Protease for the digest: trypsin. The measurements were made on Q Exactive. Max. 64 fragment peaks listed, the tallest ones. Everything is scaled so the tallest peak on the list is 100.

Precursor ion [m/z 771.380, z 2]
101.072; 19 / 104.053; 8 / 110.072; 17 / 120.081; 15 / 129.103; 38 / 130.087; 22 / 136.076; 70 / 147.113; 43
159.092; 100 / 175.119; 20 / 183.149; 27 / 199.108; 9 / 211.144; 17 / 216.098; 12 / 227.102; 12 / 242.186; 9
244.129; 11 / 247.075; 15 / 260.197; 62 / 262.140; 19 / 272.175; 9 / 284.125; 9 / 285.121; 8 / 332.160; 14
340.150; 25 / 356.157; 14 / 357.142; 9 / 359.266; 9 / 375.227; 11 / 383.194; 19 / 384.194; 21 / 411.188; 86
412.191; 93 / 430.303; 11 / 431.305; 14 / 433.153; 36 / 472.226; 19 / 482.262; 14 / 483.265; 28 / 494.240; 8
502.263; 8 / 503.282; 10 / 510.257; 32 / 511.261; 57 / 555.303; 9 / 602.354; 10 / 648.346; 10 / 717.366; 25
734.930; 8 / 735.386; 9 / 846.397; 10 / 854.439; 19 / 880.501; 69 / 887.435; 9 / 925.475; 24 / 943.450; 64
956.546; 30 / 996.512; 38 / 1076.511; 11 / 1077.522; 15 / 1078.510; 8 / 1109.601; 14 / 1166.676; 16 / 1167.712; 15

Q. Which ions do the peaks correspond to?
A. 101.072 (immonium Q), 104.053 (immonium M), 110.072 (immonium H), 129.103 (y1-H2O), 130.087 (y1-NH3), 147.113 (y1), 159.092 (immonium W), 244.129 (y2-H2O), 247.075 (b2), 262.140 (y2), 375.227 (y3), 433.153 (b3), 503.282 (y4), 555.303 (y10++), 602.354 (y5), 648.346 (y11++), 854.439 (y7), 925.475 (y8), 996.512 (y9), 1109.601 (y10)

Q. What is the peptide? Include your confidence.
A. MDWLAAHDVQLDK
Certainty: 99%